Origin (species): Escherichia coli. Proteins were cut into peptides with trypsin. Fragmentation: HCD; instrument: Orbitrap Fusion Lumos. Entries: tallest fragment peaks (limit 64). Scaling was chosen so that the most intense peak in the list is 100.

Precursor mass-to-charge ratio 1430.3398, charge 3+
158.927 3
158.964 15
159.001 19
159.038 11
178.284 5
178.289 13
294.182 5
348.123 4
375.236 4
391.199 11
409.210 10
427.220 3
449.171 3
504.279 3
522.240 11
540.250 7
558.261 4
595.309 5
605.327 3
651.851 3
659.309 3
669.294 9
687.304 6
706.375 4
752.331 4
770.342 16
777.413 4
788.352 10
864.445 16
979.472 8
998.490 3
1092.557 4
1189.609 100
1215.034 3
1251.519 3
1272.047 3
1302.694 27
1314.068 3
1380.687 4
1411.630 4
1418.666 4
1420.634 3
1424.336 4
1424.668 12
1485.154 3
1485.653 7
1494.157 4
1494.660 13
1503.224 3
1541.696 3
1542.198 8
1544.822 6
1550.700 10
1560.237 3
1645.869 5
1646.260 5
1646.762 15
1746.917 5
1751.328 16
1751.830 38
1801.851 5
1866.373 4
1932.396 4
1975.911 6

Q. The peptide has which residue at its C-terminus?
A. R, arginine.

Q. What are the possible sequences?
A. EPISMETPIGDDEDSHLGDFIEDTTLELPLDSATTESLR
Certainty: 99%
Other possibilities: none

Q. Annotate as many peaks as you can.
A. int. SME (348.12), y3 (375.24), b4-H2O (409.21), b4 (427.22), int. SMET (449.17), y4 (504.28), b5-H2O (540.25), b5 (558.26), y11^2 (595.31), y5 (605.33), y12^2 (651.85), a6 (659.31), b6-H2O (669.29), b6 (687.30), y6 (706.38), b7-H2O (770.34), y7 (777.41), b7 (788.35), y8 (864.45), y9 (979.47), b9 (998.49), y10 (1092.56), y11 (1189.61), b23^2 (1272.05), y12 (1302.69), y25^2 (1380.69), b26-H2O^2 (1420.63), prec-H2O^3 (1424.34), prec-NH3^3 (1424.67), b27-H2O^2 (1485.15), b27-H2O^2 M+1 (1485.65), b27^2 (1494.16), b27^2 M+1 (1494.66), b28-H2O^2 (1541.70), b28-H2O^2 M+1 (1542.20), y14 (1544.82), b28^2 (1550.70), y28^2 (1560.24), y15 (1645.87), y30^2 (1646.26), b30-H2O^2 (1646.76), y16 (1746.92), y32^2 (1751.33), y32^2 M+1 (1751.83), y33^2 (1801.85), y34^2 (1866.37)

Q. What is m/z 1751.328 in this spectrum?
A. m/z 1751.328 represents y32^2, namely the last 32 residues (PIGDDEDSHLGDFIEDTTLELPLDSATTESLR), charge 2+.

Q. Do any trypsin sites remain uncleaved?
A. Missed sites: 0.

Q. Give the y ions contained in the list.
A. y3, y4, y5, y6, y7, y8, y9, y10, y11, y12, y14, y15, y16, y25, y28, y30, y32, y33 and y34.

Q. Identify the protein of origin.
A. RNA polymerase sigma factor RpoD (rpoD, P00579), residues 503 to 541.